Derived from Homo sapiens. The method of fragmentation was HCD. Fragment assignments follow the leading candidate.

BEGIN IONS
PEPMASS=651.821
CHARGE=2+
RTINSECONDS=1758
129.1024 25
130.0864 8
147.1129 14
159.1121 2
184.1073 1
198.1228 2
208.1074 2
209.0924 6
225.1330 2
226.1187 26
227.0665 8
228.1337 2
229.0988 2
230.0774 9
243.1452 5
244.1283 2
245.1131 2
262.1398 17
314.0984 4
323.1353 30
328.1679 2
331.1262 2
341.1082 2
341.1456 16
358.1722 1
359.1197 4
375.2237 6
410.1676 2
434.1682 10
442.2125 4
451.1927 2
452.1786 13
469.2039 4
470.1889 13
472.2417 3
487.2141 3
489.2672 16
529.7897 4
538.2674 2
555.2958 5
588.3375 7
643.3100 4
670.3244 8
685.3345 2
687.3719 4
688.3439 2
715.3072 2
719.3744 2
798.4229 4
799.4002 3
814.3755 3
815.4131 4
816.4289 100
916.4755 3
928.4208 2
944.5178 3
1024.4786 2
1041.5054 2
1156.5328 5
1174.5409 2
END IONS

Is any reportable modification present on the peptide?
Yes; acetylation on the N-terminus.

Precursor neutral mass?
Neutral mass: 1301.627 Da; formula: (m/z − 1.00728) × 2.

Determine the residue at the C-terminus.
Lysine, K.

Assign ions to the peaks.
147.1129 [y1+]; 262.1398 [y2+]; 375.2237 [y3+]; 489.2672 [y4+]; 588.3375 [y5+]; 719.3744 [y6+]; 816.4289 [y7+]; 944.5178 [y8+]; 529.7897 [y9++]; 359.1197 [b3+]; 487.2141 [b4+]; 715.3072 [b6+]; 814.3755 [b7+]; 928.4208 [b8+]; 1041.5054 [b9+]; 1156.5328 [b10+]; 129.1024 [y1-H2O+]; 130.0864 [y1-NH3+]; 244.1283 [y2-H2O+]; 245.1131 [y2-NH3+]; 472.2417 [y4-NH3+]; 798.4229 [y7-H2O+]; 799.4002 [y7-NH3+]; 227.0665 [b2-H2O+]; 341.1082 [b3-H2O+]; 469.2039 [b4-H2O+]; 470.1889 [b4-NH3+]; 1024.4786 [b9-NH3+]; 331.1262 [a3+]; 643.3100 [precursor-NH3++]; 228.1337 [internal NL]; 229.0988 [internal PM]; 230.0774 [internal DN]; 243.1452 [internal NK]; 328.1679 [internal PMV]; 358.1722 [internal DNK]; 442.2125 [internal PMVN]; 555.2958 [internal PMVNL]; 670.3244 [internal PMVNLD]

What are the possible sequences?
[+42.0106]-SDNKPMVNLDK - very high